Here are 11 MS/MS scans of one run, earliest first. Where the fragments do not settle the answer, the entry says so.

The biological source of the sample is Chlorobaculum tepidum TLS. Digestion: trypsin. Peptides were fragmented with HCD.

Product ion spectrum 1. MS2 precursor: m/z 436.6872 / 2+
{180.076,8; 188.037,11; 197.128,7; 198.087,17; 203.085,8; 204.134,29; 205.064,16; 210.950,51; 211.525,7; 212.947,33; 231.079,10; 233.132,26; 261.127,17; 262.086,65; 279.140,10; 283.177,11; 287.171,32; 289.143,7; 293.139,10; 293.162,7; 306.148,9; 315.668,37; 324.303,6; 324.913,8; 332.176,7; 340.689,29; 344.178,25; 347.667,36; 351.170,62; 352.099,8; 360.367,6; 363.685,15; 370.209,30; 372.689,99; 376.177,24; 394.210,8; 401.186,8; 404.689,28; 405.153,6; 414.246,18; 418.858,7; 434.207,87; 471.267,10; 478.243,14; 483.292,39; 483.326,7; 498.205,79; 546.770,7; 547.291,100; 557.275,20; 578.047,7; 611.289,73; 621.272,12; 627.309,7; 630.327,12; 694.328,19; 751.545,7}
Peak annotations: none made
Likeliest peptide: unassigned
Precursor neutral mass: 871.360 Da

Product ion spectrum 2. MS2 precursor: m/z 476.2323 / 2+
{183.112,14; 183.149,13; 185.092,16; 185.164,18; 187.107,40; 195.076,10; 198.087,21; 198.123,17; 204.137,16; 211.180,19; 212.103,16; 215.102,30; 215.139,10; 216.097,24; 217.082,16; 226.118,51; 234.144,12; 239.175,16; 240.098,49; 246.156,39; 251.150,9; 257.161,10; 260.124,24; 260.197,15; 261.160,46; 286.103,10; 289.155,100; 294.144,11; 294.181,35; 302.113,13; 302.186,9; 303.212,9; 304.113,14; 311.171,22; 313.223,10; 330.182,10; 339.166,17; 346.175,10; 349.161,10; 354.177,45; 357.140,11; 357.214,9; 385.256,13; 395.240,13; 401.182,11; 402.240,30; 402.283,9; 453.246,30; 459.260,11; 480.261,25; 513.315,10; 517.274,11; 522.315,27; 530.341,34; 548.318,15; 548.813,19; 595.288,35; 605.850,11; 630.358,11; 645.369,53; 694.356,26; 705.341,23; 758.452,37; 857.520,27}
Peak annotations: 294.18 (y_2 +FK), 480.26 (y_3 +W), 595.29 (y_4 +D), 694.36 (y_5 +V), 240.10 (b_2-H2O), 339.17 (b_3-H2O)
Likeliest peptide: EQVDWFK (confidence 0.75)
Precursor neutral mass: 950.450 Da
Another precursor seems to contribute: VDPQQVIDQVRK [z=3] - 215.10 (b_2), 303.21 (y_2), 402.28 (y_3), 530.34 (y_4), 645.37 (y_5), 758.45 (y_6), 857.52 (y_7)

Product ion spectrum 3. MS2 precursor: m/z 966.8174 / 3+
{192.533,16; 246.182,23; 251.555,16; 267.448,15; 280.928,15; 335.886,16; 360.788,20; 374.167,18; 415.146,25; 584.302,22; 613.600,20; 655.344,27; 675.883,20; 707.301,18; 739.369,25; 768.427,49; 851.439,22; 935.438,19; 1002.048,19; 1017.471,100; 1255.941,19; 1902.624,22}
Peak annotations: none made
Likeliest peptide: not identified
Precursor neutral mass: 2897.430 Da

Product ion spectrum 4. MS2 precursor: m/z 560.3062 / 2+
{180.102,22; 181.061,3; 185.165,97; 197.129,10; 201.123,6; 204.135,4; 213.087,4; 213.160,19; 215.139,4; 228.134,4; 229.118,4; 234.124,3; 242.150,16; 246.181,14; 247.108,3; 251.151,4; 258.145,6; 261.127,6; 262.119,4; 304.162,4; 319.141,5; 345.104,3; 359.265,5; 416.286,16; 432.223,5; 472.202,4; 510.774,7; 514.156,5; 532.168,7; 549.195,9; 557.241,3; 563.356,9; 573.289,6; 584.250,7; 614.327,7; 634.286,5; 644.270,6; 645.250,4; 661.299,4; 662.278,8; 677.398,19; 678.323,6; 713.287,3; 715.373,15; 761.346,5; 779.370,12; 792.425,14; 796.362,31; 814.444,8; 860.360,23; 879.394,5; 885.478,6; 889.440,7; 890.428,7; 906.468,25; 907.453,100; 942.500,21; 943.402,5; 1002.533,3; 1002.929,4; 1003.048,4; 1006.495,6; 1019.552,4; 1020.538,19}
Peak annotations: none made
Likeliest peptide: not identified
Precursor neutral mass: 1118.598 Da

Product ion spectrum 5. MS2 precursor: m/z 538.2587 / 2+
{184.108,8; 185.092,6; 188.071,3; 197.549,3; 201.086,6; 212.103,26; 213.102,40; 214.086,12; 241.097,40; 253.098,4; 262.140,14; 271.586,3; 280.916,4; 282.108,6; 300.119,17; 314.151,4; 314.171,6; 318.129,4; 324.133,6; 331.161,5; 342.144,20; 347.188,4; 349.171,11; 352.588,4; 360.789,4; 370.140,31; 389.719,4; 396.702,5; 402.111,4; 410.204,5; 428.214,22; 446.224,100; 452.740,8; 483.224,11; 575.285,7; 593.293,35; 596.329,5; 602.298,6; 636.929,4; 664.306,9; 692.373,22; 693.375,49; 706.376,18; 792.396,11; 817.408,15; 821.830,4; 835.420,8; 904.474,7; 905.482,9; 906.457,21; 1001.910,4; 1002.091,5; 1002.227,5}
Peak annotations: none made
Likeliest peptide: unidentified
Precursor neutral mass: 1074.503 Da

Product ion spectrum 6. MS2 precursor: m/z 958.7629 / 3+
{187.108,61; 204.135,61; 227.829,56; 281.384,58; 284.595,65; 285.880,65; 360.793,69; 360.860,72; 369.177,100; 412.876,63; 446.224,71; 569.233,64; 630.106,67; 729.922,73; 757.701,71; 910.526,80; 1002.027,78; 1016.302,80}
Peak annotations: none made
Likeliest peptide: unassigned
Precursor neutral mass: 2873.267 Da

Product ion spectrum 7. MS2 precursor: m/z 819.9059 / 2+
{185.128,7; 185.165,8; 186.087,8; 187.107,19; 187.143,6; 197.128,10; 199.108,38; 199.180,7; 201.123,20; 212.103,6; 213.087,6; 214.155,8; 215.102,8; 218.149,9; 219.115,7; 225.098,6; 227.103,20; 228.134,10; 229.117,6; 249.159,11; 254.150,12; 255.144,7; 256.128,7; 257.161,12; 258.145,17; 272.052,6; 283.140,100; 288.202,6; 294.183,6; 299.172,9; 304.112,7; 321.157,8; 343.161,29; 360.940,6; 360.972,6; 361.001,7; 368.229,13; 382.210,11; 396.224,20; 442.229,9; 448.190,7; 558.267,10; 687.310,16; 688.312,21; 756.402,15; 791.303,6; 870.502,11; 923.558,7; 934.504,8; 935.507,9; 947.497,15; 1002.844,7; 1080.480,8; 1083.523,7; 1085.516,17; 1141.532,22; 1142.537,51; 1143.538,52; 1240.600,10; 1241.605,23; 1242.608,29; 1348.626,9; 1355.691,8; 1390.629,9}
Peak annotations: none made
Likeliest peptide: unknown
Precursor neutral mass: 1637.797 Da

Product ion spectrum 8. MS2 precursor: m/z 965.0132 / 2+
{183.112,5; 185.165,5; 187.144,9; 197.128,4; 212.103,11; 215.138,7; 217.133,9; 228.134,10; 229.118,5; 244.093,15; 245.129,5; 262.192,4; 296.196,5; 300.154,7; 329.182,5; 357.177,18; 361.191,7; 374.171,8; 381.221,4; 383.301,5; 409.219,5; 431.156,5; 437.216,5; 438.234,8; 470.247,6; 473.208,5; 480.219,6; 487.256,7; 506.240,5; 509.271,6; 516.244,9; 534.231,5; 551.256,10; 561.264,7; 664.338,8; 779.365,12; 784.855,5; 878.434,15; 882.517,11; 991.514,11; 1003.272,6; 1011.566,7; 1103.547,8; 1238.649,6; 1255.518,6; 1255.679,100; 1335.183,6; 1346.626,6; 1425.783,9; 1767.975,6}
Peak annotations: none made
Likeliest peptide: no reliable match
Precursor neutral mass: 1928.012 Da

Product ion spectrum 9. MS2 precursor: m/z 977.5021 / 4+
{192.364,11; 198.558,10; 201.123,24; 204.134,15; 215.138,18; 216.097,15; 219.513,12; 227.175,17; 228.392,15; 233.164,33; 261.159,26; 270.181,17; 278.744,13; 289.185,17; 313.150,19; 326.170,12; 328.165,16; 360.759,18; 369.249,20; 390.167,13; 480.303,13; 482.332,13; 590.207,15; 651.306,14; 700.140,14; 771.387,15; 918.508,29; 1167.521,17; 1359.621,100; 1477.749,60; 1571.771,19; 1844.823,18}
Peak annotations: none made
Likeliest peptide: unassigned
Precursor neutral mass: 3905.979 Da

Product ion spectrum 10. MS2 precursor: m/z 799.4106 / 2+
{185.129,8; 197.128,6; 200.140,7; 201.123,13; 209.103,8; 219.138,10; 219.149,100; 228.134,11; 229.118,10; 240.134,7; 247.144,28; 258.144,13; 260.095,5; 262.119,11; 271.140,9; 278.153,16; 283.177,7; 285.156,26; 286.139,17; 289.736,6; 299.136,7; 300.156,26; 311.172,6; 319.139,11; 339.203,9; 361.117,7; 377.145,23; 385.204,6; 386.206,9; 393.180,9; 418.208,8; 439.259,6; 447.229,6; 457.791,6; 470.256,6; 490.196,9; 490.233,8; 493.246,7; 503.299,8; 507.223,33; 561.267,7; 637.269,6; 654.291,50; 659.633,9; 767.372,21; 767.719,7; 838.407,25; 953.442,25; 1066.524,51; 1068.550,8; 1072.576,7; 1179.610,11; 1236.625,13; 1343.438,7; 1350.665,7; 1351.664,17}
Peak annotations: none made
Likeliest peptide: none found
Precursor neutral mass: 1596.807 Da
Several fragments fit a peptide of similar m/z: FVNGILDAIFNDMK [z=2] - 247.14 (b_2), 278.15 (y_2), 393.18 (y_3), 418.21 (b_4), 507.22 (y_4), 654.29 (y_5), 767.37 (y_6), 838.41 (y_7), 953.44 (y_8), 1066.52 (y_9), 1179.61 (y_10), 1236.63 (y_11), 1350.67 (y_12)

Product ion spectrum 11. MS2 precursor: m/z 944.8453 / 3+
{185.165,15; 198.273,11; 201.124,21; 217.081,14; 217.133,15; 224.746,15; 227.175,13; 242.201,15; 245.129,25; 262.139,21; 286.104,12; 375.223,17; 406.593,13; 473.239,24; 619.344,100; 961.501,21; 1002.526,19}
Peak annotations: 262.14 (y_2 +DK), 375.22 (y_3 +L), 619.34 (y_5 +PF), 961.50 (y_9), 201.12 (internal LS), 217.08 (internal SE), 217.13 (internal PF-CO), 227.18 (internal IL), 245.13 (internal PF), 473.24 (internal LDPF)
Likeliest peptide: LGLSESILVFSQHTVFLGGLDPFLDK (confidence 0.60)
Precursor neutral mass: 2831.514 Da